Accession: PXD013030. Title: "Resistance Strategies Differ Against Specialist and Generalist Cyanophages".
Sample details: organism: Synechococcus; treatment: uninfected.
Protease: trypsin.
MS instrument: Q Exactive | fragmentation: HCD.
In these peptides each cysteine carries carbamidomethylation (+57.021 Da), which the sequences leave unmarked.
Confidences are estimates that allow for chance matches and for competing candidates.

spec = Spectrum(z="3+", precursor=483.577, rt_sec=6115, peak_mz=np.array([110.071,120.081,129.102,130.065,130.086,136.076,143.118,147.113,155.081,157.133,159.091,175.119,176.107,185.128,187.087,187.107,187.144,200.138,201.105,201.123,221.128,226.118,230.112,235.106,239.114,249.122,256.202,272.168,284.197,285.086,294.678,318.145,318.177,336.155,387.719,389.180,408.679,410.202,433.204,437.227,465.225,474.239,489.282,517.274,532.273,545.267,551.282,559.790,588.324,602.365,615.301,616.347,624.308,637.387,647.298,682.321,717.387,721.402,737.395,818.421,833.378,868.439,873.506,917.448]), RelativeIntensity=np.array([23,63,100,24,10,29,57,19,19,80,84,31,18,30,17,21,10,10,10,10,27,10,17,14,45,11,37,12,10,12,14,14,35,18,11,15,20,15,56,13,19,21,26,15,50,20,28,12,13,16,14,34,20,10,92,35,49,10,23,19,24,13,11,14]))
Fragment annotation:
y1	147.113
y3	318.177
y4	433.204
y5	532.273
y6	647.298
y7	833.378
b6	616.347
b8	917.448
y1-H2O	129.102
y1-NH3	130.086
y7-NH3^2	408.679
int GPY	318.145
int GPYA	389.180
Imm-Y	136.076
Imm-W	159.091
Likeliest peptide: VKGPYAWDVDGNK
Probability correct: 0.99
Mods: none
Formula: C66H97N17O20
Monoisotopic mass: 1447.7096 Da
Bond coverage: 6 of 12
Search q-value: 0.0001
Order not shown by the fragments: V1-A6, G11-N12